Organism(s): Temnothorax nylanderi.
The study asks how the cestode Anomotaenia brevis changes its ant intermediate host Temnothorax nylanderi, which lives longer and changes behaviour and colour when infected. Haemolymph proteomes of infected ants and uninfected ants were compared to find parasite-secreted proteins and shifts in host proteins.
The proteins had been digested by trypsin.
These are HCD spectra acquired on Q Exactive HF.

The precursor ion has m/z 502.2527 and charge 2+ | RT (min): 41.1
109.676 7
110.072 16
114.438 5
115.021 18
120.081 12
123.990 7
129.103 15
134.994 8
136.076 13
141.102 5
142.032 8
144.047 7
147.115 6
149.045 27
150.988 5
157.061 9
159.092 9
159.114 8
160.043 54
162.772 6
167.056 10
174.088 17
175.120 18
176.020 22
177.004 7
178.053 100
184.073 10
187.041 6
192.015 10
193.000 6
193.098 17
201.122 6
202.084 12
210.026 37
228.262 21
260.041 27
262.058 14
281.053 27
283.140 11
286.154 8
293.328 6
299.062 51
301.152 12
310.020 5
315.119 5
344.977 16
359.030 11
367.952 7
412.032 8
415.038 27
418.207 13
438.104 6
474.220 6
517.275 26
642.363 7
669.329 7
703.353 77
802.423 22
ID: NSVWVNER
Match probability: 0.99
Modifications: none
Molecular formula: C43H66N14O14
Calculated mass: 1002.4883 Da
Mass error: +2.5 ppm
Bond coverage: 5 of 7
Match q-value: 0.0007
Labelled peaks:
159.092  immonium W
174.088  a2
175.120  y1
184.073  b2-H2O
202.084  b2
283.140  b3-H2O
286.154  y2-H2O
301.152  b3
418.207  y3
517.275  y4
703.353  y5
802.423  y6